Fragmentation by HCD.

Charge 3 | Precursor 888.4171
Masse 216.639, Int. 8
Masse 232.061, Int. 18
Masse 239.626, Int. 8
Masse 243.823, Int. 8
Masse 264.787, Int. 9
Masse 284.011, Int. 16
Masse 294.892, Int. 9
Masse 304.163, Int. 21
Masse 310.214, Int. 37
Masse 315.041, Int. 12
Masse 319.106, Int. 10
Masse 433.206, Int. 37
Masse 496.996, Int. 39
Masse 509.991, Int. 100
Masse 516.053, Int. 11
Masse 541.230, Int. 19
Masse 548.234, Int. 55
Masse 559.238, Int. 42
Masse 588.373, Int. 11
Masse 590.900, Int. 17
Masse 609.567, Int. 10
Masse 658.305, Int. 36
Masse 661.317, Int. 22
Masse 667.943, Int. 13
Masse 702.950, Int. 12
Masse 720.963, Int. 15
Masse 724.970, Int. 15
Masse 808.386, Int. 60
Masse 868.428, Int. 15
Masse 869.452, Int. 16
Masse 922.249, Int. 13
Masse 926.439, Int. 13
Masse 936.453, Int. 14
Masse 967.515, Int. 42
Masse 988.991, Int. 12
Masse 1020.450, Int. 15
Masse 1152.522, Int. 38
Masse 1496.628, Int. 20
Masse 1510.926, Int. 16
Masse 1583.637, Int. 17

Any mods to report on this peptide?
Modifications to report: none.

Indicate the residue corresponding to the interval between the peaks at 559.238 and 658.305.
gap=99.067; residue=valine (V); residue mass=99.068

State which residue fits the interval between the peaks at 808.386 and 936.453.
Taking the difference yields 128.067, in agreement with glutamine (Q), residue mass 128.059.

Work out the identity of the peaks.
y2 +ER (304.16), y3 +E (433.21), y4 +D (548.23), y5 +I (661.32), y6 +F (808.39), y7 +Q (936.45), y9 +SE (1152.52), y13 (1496.63), y14 +S (1583.64), b5 (559.24), b6 +V (658.31), b9 +PLV (967.52), b5-H2O (541.23), int(VPL) (310.21)

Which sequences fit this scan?
VSQEDVPLVISDGGDSEQFIDEER
Match probability: 99%

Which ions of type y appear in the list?
y2, y3, y4, y5, y6, y7, y9, y13 and y14.